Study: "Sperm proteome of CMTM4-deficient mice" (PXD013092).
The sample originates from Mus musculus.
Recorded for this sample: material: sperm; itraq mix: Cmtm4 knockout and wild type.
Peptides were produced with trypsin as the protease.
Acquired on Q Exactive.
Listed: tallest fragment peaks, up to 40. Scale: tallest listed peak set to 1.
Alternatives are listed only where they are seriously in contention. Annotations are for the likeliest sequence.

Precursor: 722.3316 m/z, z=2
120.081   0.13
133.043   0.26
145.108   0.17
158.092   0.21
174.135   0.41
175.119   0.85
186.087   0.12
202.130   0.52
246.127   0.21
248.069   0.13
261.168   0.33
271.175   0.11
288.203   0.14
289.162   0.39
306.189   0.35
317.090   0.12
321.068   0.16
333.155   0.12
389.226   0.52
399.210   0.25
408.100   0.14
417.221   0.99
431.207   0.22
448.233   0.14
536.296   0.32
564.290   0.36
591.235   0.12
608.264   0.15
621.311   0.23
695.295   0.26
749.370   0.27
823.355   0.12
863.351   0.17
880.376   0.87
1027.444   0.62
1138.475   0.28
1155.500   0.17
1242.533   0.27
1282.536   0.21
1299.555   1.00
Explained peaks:
ion	m/z
b3	417.221
y7	880.376
y1	175.119
y8	1027.444
a3	389.226
b1	202.130
a1	174.135
b2	289.162
b4	564.290
a2	261.168
a4	536.296
y10	1242.533
b6	749.370
immonium C(cam)	133.043
y5	695.295
b3-H2O	399.210
b5	621.311
y3-NH3	431.207
y1-NH3	158.092
y7-NH3	863.351
y9	1155.500
whole tag	145.108
internal C[Carbamidomethyl]C[Carbamidomethyl]	321.068
y4	608.264
y2	288.203
y3	448.233
internal SC[Carbamidomethyl]C[Carbamidomethyl]	408.100
internal SC[Carbamidomethyl]	248.069
immonium F	120.081
y6	823.355
y4-NH3	591.235
internal QFG	333.155
internal GQ	186.087
y2-NH3	271.175
Sequence: [iTRAQ4plex]-GSQFGQSC[Carbamidomethyl]C[Carbamidomethyl]LR
Posterior probability: 0.99
Modified residues: an iTRAQ 4-plex tag on the N-terminus, carbamidomethylation on C8 and carbamidomethylation on C9
Precursor error: -2.1 ppm
Matched intensity: 83%
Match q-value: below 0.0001
Species: Mus musculus
Observed mass: 1442.649 Da